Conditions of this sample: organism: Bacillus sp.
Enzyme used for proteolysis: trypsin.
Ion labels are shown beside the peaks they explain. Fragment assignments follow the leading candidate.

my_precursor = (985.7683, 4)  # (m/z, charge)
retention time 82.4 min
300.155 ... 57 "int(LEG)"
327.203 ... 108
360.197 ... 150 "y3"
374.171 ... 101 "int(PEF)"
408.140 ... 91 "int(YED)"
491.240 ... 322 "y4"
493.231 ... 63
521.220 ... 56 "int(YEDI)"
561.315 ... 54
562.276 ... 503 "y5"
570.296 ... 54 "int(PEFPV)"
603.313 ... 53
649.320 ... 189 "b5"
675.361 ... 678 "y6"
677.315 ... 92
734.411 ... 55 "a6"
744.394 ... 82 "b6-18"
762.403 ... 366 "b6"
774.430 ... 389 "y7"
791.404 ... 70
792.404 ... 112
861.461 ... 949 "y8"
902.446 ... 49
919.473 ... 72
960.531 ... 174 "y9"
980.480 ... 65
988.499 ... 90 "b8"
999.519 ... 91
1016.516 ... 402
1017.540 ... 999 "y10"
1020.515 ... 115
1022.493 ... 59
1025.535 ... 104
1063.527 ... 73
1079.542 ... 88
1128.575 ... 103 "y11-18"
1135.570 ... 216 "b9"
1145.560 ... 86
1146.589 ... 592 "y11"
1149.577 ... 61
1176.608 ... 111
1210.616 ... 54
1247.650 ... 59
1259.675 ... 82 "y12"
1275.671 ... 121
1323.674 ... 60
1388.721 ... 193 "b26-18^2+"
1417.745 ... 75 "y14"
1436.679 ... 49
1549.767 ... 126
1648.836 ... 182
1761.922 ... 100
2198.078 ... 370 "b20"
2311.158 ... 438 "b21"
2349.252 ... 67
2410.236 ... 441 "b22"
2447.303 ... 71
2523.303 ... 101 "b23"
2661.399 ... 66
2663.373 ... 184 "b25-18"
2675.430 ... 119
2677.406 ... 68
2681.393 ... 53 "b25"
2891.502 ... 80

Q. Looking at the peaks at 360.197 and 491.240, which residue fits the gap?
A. Spacing 131.043 -> methionine (M), residue mass 131.040.

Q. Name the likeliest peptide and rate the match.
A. LKYEDIPEFPVSTVEGHAGQLVLGTLEGVSVIAMQGR - 99%

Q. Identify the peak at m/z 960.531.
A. That's y9 at m/z 960.531, in other words the last 9 residues (VSVIAMQGR), charge 1+.